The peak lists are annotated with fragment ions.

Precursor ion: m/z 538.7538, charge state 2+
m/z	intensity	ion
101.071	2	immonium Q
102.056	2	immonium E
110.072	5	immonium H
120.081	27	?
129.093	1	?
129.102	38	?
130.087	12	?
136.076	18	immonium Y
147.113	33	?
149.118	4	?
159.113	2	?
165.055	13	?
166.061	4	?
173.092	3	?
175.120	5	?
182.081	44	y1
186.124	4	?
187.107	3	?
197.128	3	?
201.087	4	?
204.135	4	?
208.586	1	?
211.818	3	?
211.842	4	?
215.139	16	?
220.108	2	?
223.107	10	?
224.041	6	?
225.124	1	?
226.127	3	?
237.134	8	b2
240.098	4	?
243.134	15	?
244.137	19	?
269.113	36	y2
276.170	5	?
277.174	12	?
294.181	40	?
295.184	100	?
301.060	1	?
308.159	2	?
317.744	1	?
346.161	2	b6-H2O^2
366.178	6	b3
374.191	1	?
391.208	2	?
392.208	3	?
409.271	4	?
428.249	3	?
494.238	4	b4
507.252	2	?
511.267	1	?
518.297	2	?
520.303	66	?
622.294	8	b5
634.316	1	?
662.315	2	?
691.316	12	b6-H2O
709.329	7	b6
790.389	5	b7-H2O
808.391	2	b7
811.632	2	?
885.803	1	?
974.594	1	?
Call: VHEQQSVSY (0.99)
Modified residues: none
Mass error: -0.4 ppm
Share of listed intensity explained: 24%
Bond coverage: 7 of 8
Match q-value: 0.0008
Organism: Bacillus subtilis
Measured neutral mass: 1075.493 Da
Peptide ends: one end was not made by the enzyme

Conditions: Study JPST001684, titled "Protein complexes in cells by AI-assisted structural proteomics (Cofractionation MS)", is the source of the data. Sample from Bacillus subtilis subsp. subtilis str. 168. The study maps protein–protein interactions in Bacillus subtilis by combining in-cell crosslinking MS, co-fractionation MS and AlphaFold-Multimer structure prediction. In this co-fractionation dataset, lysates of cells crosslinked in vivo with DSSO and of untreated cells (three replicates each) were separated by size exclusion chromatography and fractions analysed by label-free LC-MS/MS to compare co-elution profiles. Experimental condition: strain: 168. Proteins were cut into peptides with trypsin. Instrument: Q Exactive.